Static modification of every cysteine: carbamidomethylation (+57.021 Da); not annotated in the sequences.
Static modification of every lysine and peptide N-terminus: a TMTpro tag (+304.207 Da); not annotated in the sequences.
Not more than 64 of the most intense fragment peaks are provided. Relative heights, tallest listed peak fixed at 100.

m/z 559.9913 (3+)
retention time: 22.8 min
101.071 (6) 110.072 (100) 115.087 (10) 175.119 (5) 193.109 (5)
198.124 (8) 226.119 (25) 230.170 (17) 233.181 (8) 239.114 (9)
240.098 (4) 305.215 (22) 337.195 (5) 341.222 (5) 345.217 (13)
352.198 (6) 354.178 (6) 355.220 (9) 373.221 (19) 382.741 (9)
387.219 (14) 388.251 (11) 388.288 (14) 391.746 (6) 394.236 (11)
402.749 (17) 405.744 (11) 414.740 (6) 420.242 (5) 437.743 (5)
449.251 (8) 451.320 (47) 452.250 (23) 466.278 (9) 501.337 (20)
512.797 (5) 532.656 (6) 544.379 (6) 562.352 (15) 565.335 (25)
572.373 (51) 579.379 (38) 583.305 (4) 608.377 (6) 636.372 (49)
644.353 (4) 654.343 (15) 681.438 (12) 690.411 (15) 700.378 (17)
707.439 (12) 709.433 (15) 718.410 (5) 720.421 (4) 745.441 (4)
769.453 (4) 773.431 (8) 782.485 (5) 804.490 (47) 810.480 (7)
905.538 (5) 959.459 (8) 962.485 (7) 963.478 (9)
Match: M[Oxidation]LAHTPQQK (firm)
Modified residues: oxidation on M1
Elemental formula: C61[13C]14H126N16[15N]4O20S
Precursor error: -0.5 ppm
Matched intensity: 68%
Bond coverage: 8 of 8
Observed mass: 1676.952 Da
Stretches of unproven order: none
Peak assignments:
451.320,y_1
579.379,y_2
707.439,y_3
804.490,y_4
402.749,y_4^2
905.538,y_5
452.250,b_1
565.335,b_2
636.372,b_3
773.431,b_4
387.219,b_4^2
437.743,b_5^2
562.352,y_2-NH3
690.411,y_3-NH3
394.236,y_4-NH3^2
512.797,y_6-H2O^2
501.337,b_2-CH4SO
572.373,b_3-CH4SO
709.433,b_4-CH4SO
810.480,b_5-CH4SO
608.377,a_3
745.441,a_4
198.124,int. PQ-CO
226.119,int. PQ
239.114,int. HT
354.178,int. PQQ
101.071,imm Q
110.072,imm H
305.215,cleaved tag

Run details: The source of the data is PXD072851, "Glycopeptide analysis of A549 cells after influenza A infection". Conditions of this sample: organism: Homo sapiens; influenza A virus; strain: A549; material: cells; fraction: F13. The proteins had been digested by trypsin. Frag. method: HCD.